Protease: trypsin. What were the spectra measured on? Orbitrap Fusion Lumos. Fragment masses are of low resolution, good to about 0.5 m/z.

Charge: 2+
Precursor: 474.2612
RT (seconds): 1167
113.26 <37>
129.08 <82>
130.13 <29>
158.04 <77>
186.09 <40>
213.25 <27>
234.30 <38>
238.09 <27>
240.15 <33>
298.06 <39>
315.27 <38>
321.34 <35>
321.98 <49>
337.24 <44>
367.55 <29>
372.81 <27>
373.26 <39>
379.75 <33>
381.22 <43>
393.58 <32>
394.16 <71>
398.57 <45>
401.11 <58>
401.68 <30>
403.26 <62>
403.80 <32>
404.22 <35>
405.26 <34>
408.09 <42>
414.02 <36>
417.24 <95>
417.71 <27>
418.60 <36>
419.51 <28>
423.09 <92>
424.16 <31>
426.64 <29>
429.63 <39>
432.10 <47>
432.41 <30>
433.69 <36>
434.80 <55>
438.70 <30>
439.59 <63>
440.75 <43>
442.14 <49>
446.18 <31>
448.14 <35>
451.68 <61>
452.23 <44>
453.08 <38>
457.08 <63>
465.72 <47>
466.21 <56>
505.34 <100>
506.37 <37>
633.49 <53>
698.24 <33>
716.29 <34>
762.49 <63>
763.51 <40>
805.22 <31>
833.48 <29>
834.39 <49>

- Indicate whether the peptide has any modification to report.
  Modifications to report: none.

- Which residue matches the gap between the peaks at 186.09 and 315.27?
  The interval measures 129.18 and matches glutamate (E), residue mass 129.04.

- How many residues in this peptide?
  Number of residues: 9.

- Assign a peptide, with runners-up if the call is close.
  * NAEKLASSK (0.99)

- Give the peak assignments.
  505.34: y5, 158.04: a2, 762.49: y7, 633.49: y6, 186.09: b2, 763.51: y7 13C, 315.27: b3, 234.30: y2, 506.37: y5 13C, 321.34: y3, 833.48: y8, 372.81: y7-H2O++, 417.71: y8++

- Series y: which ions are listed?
  y2, y3, y5, y6, y7 and y8.